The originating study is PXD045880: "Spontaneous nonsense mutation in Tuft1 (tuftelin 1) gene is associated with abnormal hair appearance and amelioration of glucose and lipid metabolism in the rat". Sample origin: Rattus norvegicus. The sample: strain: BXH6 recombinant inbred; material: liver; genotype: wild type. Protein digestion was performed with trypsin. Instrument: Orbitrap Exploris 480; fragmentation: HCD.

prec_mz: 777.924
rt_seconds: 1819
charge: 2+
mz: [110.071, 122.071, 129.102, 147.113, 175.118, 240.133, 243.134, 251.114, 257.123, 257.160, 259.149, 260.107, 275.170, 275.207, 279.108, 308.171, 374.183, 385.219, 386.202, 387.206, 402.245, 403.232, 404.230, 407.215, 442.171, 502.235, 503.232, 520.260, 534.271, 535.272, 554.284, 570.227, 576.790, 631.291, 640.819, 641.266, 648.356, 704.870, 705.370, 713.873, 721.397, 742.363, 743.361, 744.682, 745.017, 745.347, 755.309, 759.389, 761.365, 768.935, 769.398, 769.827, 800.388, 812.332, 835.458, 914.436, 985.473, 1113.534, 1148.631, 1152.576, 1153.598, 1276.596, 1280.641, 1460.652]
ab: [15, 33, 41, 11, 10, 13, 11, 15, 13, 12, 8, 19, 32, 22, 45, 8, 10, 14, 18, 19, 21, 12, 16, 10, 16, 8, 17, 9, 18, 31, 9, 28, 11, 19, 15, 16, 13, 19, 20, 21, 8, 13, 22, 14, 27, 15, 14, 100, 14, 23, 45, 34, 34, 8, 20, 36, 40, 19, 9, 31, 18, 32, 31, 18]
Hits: {"[Acetyl]-AHRFPALTSEQKK": "99%"}
Modified residues: acetylation on the N-terminus
Chemical formula: C69H111N21O20
Theoretical neutral mass: 1553.8314 Da
Explained intensity: 23%
Bond coverage: 8 of 12
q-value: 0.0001
Peak labels: 147.113: y1 +K, 275.207: y2 +K, 1148.631: y10, 721.397: y12^2 +HR, 251.114: b2 +[Acetyl]-AH, 407.215: b3 +R, 554.284: b4 +F, 835.458: b7 +PAL, 1152.576: b10 +TSE, 576.790: b10^2, 1280.641: b11 +Q, 640.819: b11^2, 704.870: b12^2 +K, 129.102: y1-H2O, 386.202: int EQK, 110.071: imm. H, 705.370: b12^2 M+1